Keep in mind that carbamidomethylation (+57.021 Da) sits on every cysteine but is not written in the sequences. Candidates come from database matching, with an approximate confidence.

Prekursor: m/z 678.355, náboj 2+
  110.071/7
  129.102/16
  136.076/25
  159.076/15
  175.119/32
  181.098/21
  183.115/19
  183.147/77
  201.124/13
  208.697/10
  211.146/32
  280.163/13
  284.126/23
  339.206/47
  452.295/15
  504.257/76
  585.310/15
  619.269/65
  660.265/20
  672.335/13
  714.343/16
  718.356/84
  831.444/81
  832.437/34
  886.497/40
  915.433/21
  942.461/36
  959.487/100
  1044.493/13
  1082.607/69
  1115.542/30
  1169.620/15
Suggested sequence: GEPIQLVDGGSQR 0.99
Modifications: none | Chemical formula: C56H94N18O21 | Calculated monoisotopic mass: 1354.6841 Da | Matched intensity: 60% | Bond coverage: 8 of 12 | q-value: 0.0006 | Measured neutral mass: 1354.695 Da | Residues the ladder does not order: G1-E2, G9-Q12
Fragment matches:
a2 159.076
y1 175.119
internal PI-CO 183.147
internal PI 211.146
b3 284.126
y5 504.257
y11++ 585.310
y6 619.269
y7 718.356
y8 831.444
y9-NH3 942.461
y9 959.487
y11 1169.620

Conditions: The sample: organism: Paraescarpia echinospica with endosymbiont; material: trophosome; setting: deep-sea cold seep. The sample was digested using trypsin. What were the spectra measured on? LTQ Orbitrap.